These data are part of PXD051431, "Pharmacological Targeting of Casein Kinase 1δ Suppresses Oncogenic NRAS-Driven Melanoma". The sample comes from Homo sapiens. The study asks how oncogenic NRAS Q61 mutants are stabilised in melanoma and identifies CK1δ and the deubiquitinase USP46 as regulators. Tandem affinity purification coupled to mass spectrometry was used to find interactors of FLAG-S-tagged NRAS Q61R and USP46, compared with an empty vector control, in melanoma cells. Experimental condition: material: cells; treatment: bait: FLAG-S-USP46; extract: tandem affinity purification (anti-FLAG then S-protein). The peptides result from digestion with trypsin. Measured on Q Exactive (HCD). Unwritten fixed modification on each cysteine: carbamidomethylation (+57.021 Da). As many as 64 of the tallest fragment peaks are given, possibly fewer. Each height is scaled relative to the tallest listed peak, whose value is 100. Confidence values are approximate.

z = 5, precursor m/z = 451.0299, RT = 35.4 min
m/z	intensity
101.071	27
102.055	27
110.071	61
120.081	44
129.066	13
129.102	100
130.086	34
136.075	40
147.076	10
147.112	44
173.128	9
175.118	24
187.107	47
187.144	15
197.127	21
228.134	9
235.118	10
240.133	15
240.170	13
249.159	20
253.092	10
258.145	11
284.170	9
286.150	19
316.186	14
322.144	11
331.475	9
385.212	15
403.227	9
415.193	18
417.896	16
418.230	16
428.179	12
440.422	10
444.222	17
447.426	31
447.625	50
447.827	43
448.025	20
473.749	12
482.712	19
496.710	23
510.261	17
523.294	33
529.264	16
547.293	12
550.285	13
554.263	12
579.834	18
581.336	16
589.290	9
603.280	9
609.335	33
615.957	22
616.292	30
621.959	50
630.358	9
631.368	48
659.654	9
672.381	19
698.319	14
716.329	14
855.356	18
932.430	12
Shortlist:
- REESTHDHTIERPAFGIQK	high, 99%
Precursor mass error: -0.5 ppm | Cleavages seen: 10 of 18 | Protein: RNA-binding protein 6 (RBM6, P78332) | Precursor neutral mass: 2250.113 Da
Peak annotations:
m/z 101.071: immonium Q
m/z 102.055: immonium E
m/z 110.071: immonium H
m/z 120.081: immonium F
m/z 129.102: y1-H2O
m/z 130.086: y1-NH3
m/z 147.112: y1
m/z 258.145: y2-NH3
m/z 286.150: b2
m/z 331.475: b8^3
m/z 415.193: b3
m/z 428.179: b7^2
m/z 447.426: parent-H2O^5
m/z 447.625: parent-NH3^5
m/z 447.827: parent-NH3^5 13C
m/z 448.025: parent-NH3^5 13C2
m/z 496.710: b8^2
m/z 523.294: y9^2
m/z 550.285: y14^3
m/z 579.834: y10^2
m/z 621.959: b16^3
m/z 630.358: y11^2
m/z 659.654: b17^3
m/z 855.356: b7
m/z 932.430: b16^2